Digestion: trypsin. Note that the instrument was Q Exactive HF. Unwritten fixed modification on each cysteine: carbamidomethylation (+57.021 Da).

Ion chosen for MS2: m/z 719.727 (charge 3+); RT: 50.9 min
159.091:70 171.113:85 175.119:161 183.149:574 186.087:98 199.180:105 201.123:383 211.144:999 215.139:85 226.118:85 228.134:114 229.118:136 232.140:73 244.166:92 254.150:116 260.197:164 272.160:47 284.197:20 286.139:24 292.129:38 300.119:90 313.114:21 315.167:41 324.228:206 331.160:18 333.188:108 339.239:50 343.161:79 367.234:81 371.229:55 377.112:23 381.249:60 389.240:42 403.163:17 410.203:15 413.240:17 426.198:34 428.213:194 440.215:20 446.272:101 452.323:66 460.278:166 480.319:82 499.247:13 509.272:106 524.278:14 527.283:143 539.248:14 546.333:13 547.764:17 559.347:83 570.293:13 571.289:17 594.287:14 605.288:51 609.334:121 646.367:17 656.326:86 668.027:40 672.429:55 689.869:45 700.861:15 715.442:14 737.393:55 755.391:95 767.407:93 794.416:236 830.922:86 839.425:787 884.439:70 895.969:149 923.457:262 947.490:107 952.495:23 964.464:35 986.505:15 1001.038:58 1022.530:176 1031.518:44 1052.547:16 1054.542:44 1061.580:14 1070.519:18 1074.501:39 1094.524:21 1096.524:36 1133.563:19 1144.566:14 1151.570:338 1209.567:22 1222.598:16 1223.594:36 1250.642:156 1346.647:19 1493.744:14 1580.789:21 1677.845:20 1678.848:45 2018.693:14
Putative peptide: GVPLIPSDKVEVEGQYLTGR, 50%; else GVPIIPSDKVEVEGQYLTGR, 50%
I/L variants: identical fragment masses.
Precursor neutral mass: 2156.159 Da
Fragment matches (best match):
175.119: y1 +R
232.140: y2 +G
333.188: y3 +T
446.272: y4 +L
609.334: y5 +Y
737.393: y6 +Q
794.416: y7 +G
923.457: y8 +E
1022.530: y9 +V
1151.570: y10 +E
1250.642: y11 +V
689.869: y12^2 +K
1580.789: y14 +SD
1677.845: y15 +P
839.425: y15^2
895.969: y16^2 +I
1001.038: y18^2 +PL
254.150: b3 +GVP
367.234: b4 +L
480.319: b5 +I
1133.563: y10-H2O
339.239: a4
452.323: a5
272.160: LTG internal
286.139: VEG internal
300.119: PSD internal
324.228: PLI internal
331.160: SDK internal
428.213: PSDK internal
527.283: PSDKV internal
656.326: PSDKVE internal